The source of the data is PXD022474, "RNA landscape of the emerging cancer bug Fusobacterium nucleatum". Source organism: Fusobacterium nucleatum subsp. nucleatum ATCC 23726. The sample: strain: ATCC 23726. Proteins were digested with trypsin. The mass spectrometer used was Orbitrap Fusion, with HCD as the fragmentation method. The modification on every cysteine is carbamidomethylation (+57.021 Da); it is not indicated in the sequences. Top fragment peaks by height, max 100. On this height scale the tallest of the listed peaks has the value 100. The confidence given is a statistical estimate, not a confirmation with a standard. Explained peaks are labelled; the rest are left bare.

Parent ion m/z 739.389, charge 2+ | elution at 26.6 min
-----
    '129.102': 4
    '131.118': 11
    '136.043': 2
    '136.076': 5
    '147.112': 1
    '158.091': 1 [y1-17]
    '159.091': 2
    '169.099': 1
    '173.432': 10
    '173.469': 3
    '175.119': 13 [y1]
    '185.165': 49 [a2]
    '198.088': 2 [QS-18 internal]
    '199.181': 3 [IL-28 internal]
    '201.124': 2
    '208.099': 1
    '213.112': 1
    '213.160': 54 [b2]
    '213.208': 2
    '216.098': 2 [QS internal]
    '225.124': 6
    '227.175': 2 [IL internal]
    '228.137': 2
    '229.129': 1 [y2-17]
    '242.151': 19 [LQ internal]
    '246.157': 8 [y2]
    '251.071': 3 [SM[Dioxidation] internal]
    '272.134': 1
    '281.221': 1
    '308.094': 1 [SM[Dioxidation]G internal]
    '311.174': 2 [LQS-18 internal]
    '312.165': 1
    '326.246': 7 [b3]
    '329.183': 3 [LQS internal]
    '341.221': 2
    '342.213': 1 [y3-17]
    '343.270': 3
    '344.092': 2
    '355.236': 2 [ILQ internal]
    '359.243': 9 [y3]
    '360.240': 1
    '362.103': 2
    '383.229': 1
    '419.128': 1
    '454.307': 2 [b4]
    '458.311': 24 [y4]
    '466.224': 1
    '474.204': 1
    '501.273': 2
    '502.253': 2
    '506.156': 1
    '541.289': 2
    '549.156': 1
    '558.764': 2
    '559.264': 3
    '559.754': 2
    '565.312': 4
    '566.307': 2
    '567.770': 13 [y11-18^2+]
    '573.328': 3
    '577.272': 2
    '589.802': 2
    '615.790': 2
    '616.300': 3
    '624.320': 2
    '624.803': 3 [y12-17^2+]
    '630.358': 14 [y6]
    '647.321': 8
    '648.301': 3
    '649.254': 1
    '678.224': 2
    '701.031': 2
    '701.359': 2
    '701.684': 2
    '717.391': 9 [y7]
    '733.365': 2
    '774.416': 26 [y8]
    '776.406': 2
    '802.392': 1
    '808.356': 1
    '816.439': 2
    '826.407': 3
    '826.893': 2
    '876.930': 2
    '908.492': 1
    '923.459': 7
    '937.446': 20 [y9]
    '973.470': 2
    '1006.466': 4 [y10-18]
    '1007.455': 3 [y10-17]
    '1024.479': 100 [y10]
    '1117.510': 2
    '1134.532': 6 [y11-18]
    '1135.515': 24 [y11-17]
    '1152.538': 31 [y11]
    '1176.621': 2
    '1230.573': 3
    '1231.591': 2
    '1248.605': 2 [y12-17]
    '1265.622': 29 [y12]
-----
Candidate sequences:
1. VILQSM[Dioxidation]GSGDVLAR	0.90
PTMs: dioxidation on M6
Elemental formula: C61H108N18O22S
Calculated monoisotopic mass: 1476.7606 Da
Intensity explained: 75%
Bonds covered: 11 of 13
From protein: ABC transporter, solute-binding protein (HMPREF0397_0709, D5RBX4)
Organism: Fusobacterium nucleatum
Order taken from the database: V1-I2, G9-D10